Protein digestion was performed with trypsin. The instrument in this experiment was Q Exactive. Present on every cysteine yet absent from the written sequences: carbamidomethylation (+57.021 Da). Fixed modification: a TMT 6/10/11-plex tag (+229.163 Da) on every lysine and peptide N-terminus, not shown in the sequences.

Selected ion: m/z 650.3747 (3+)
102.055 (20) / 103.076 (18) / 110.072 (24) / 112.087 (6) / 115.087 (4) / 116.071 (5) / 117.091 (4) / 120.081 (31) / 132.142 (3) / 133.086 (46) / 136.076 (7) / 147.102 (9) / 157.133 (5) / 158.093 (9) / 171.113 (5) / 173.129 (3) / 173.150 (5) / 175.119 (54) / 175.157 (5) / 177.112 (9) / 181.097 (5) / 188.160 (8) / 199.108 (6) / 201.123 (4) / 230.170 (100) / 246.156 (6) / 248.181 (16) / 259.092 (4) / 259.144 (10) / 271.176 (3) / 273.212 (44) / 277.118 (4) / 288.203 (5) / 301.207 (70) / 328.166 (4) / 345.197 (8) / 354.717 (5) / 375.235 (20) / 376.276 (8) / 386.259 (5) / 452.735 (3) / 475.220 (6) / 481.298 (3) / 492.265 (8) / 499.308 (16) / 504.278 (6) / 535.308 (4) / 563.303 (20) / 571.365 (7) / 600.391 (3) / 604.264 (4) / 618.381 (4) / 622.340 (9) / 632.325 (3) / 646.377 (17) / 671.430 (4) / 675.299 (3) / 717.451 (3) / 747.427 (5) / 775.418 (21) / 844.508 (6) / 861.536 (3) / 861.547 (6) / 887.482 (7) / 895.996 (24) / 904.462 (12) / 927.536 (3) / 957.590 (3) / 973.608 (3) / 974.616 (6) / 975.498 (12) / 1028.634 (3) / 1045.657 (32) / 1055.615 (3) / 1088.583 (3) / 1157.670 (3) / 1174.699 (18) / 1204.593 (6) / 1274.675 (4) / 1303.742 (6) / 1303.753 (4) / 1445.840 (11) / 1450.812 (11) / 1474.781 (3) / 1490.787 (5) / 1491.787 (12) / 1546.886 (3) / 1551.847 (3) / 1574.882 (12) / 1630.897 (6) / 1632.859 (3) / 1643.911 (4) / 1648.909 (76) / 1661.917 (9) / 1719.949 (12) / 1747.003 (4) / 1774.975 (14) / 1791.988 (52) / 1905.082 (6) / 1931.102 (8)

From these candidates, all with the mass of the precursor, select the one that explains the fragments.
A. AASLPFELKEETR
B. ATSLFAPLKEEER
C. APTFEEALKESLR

Selected: C, APTFEEALKESLR. The counts of b and y ions that match are 4 for A, 4 for B and 22 for C.

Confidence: 0.99
Fragment annotation:
| m/z | ion |
|---|---|
| 175.12 | y1 |
| 288.20 | y2 |
| 375.24 | y3 |
| 504.28 | y4 |
| 861.54 | y5 |
| 974.62 | y6 |
| 1045.66 | y7 |
| 1174.70 | y8 |
| 1303.74 | y9 |
| 1450.81 | y10 |
| 1551.85 | y11 |
| 1648.91 | y12 |
| 301.21 | b1 |
| 499.31 | b3 |
| 646.38 | b4 |
| 775.42 | b5 |
| 904.46 | b6 |
| 975.50 | b7 |
| 1088.58 | b8 |
| 1445.84 | b9 |
| 1574.88 | b10 |
| 1661.92 | b11 |
| 158.09 | y1-NH3 |
| 271.18 | y2-NH3 |
| 844.51 | y5-NH3 |
| 957.59 | y6-NH3 |
| 1028.63 | y7-NH3 |
| 1157.67 | y8-NH3 |
| 1630.90 | y12-H2O |
| 481.30 | b3-H2O |
| 1643.91 | b11-H2O |
| 273.21 | a1 |
| 618.38 | a4 |
| 747.43 | a5 |
| 1546.89 | a10 |
| 171.11 | int. PT-CO |
| 173.13 | int. SL-CO |
| 181.10 | int. PT-H2O |
| 199.11 | int. PT |
| 201.12 | int. SL |
| 259.09 | int. EE |
| 277.12 | int. FE |
| 475.22 | int. PTFE |
| 600.39 | int. LKE |
| 604.26 | int. PTFEE |
| 671.43 | int. EALK |
| 675.30 | int. PTFEEA |
| 102.06 | imm. E |
| 112.09 | imm. R-NH3 |
| 120.08 | imm. F |
| 230.17 | tag ion |